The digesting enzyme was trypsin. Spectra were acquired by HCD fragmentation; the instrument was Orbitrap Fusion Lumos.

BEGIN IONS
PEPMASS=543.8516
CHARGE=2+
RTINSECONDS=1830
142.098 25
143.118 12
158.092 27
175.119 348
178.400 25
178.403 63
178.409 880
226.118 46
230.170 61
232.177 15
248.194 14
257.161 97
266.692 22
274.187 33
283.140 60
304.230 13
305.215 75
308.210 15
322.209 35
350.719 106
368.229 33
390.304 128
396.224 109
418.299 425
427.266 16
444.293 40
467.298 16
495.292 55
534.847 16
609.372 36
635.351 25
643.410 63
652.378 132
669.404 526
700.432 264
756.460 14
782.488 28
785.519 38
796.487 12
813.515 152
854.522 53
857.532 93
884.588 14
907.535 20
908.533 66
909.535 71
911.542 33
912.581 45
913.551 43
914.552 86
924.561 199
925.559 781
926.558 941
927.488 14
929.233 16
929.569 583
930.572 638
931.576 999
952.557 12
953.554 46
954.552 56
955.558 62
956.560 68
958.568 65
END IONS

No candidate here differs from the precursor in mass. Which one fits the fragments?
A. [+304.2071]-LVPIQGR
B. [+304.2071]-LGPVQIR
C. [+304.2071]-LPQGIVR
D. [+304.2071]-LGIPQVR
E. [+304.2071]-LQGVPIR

The answer is C.

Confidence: 0.95
Marked peaks: 158.092 is y1-NH3, 175.119 is y1, 257.161 is y2-NH3, 274.187 is y2, 283.140 is internal PQG, 305.215 is whole tag, 390.304 is a1, 396.224 is internal PQGI, 418.299 is b1, 427.266 is y4-NH3, 444.293 is y4, 495.292 is internal PQGIV, 534.847 is precursor-H2O++, 643.410 is b3, 652.378 is y6-NH3, 669.404 is y6, 700.432 is b4, 785.519 is a5, 796.487 is b5-NH3, 813.515 is b5, 884.588 is a6, 912.581 is b6